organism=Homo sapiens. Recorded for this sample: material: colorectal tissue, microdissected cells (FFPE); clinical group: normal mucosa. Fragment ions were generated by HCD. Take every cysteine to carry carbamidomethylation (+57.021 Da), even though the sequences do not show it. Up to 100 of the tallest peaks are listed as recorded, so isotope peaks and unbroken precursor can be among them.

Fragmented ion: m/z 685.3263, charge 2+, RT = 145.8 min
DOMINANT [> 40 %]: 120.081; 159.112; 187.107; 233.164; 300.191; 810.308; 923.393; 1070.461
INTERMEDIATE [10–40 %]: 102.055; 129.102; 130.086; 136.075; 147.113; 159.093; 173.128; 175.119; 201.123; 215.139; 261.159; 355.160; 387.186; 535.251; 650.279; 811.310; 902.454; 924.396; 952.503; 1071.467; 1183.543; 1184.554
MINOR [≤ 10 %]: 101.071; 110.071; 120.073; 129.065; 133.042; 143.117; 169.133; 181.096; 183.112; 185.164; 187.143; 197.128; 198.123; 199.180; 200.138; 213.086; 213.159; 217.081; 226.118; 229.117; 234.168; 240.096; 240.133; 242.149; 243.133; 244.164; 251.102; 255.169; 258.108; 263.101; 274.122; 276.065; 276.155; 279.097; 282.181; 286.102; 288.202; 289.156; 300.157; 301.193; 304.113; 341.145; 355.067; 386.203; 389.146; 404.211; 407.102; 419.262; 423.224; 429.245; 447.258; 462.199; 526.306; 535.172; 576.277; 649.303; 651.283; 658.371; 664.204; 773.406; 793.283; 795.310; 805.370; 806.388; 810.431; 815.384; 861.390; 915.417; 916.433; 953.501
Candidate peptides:
1. SVLFLCDMQEK (0.99)
Modified residues: only the fixed ones | Bonds covered: 9 of 10 | Source protein: Isochorismatase domain-containing protein 2 (ISOC2, Q96AB3) | Position in protein: 16-26 | Species: Homo sapiens | Neutral mass: 1368.638 Da | Order taken from the database: S1-V2
Fragment ions: 101.071 imm Q, 102.055 imm E, 120.081 imm F, 129.102 y1-H2O+, 130.086 y1-NH3+, 133.042 imm C(cam), 147.113 y1+, 159.112 a2+, 185.164 internal VL-CO, 187.107 b2+, 213.159 internal VL, 233.164 internal LF-CO, 234.168 internal LF-CO M+1, 240.096 internal QE-H2O, 258.108 internal QE, 261.159 internal LF, 274.122 internal LC, 276.065 internal CD, 276.155 y2+, 282.181 b3-H2O+, 300.191 b3+, 301.193 b3+ M+1, 386.203 y3-H2O+, 387.186 y3-NH3+, 389.146 internal LCD, 404.211 y3+, 407.102 internal CDM, 419.262 a4+, 429.245 b4-H2O+, 447.258 b4+, 462.199 y7++, 535.251 y4+, 650.279 y5+, 651.283 y5+ M+1, 793.283 y6-NH3+, 810.308 y6+, 811.310 y6+ M+1, 923.393 y7+, 924.396 y7+ M+1, 1070.461 y8+, 1071.467 y8+ M+1, 1183.543 y9+, 1184.554 y9+ M+1